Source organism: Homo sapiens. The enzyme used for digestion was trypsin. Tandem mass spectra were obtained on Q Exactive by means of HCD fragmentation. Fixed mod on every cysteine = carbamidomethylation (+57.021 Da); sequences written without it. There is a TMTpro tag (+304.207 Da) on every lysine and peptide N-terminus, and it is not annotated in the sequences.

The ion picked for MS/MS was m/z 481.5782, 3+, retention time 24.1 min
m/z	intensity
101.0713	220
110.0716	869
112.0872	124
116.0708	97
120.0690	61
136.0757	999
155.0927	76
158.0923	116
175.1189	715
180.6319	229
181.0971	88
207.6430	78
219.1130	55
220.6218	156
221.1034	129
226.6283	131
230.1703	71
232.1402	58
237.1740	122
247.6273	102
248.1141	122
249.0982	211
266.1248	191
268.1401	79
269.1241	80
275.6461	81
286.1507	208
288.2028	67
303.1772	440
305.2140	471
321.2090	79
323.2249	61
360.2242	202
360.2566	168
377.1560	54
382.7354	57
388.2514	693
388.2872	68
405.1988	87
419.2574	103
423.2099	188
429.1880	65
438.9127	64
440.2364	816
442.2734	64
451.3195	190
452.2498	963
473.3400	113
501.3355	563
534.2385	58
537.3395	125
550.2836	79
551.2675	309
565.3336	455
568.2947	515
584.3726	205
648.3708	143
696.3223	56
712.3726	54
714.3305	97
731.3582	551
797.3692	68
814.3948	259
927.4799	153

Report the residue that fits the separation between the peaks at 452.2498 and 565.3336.
The residue mass of leucine or isoleucine (L/I) is 113.0841, which matches the gap of 113.0838.

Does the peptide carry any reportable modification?
Yes, report oxidation on M1 and oxidation on M3.

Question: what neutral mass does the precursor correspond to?
Evaluating 3 × (m/z − 1.00728) gives 1441.713 Da.

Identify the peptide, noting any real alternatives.
1. M(ox)LM(ox)YQHQR [99%]

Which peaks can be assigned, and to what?
immonium Q at 101.0713, immonium H at 110.0716, immonium R-NH3 at 112.0872, immonium Y at 136.0757, y1-NH3 at 158.0923, y1 at 175.1189, y3^2 at 220.6218, int. QH at 266.1248, y2-NH3 at 286.1507, y2 at 303.1772, intact tag at 305.2140, y3-NH3 at 423.2099, int. YQH at 429.1880, y3 at 440.2364, b1 at 452.2498, b2-CH4SO at 501.3355, a2 at 537.3395, y4-H2O at 550.2836, y4-NH3 at 551.2675, b2 at 565.3336, y4 at 568.2947, b3-CH4SO at 648.3708, b3 at 712.3726, y5-NH3 at 714.3305, y5 at 731.3582, y6-CH4SO at 814.3948, y7-CH4SO at 927.4799

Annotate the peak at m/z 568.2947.
The ion y4 gives the peak at m/z 568.2947; it corresponds to the last 4 residues (QHQR), charge 1+.

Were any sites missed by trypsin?
None were missed.

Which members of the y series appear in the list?
y1, y2, y3, y4 and y5.

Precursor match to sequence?
The error is -0.2 ppm relative to the theoretical m/z of 481.5783.